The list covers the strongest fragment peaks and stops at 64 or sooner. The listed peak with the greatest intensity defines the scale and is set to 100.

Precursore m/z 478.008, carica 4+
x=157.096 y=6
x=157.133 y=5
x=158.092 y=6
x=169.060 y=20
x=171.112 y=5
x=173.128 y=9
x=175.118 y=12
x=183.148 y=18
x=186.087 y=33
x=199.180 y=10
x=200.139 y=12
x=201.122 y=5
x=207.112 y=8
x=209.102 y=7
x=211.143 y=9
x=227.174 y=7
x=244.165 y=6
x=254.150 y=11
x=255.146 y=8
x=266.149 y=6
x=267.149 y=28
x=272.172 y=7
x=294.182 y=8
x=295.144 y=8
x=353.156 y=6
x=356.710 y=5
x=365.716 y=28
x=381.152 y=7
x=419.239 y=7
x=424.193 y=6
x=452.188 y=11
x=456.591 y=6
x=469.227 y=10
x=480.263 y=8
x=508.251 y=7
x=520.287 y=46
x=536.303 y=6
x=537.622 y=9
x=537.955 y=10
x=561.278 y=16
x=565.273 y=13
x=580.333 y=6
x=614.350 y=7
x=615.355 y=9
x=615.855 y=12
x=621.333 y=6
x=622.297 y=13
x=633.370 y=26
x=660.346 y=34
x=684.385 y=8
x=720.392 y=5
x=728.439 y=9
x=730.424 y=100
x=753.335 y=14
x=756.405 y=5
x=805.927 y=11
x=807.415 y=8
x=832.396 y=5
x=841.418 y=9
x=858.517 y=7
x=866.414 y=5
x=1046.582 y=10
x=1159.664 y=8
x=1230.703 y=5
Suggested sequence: ANIGDAHALGMKPLTFPR (confidence 99%)
Mods: none | Elemental formula: C85H137N25O23S | Calculated mass: 1908.0040 Da | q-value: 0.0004 | Observed mass: 1908.003 Da | Residues whose order the peaks leave open: A1-N2, G4-A6, G10-M11
Assigned peaks: 175.118 is y1+ | 272.172 is y2+ | 419.239 is y3+ | 520.287 is y4+ | 633.370 is y5+ | 730.424 is y6+ | 365.716 is y6++ | 858.517 is y7+ | 1046.582 is y9+ | 1159.664 is y10+ | 580.333 is y10++ | 1230.703 is y11+ | 615.855 is y11++ | 684.385 is y12++ | 456.591 is y12+++ | 805.927 is y15++ | 537.622 is y15+++ | 186.087 is b2+ | 255.146 is y2-NH3+ | 615.355 is y5-H2O+ | 356.710 is y6-H2O++ | 169.060 is b2-NH3+ | 158.092 is a2+ | 171.112 is internal IG | 183.148 is internal PL-CO | 209.102 is internal AH | 211.143 is internal PL | 381.152 is internal GDAH | 537.955 is y15+++ isotope

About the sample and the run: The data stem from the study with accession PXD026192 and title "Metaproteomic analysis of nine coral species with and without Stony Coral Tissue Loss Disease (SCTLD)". Conditions of this sample: organism: Dichocoenia stokesii; material: coral nubbin (tissue with skeleton). Digested with trypsin. The spectra were recorded on Orbitrap Fusion Lumos.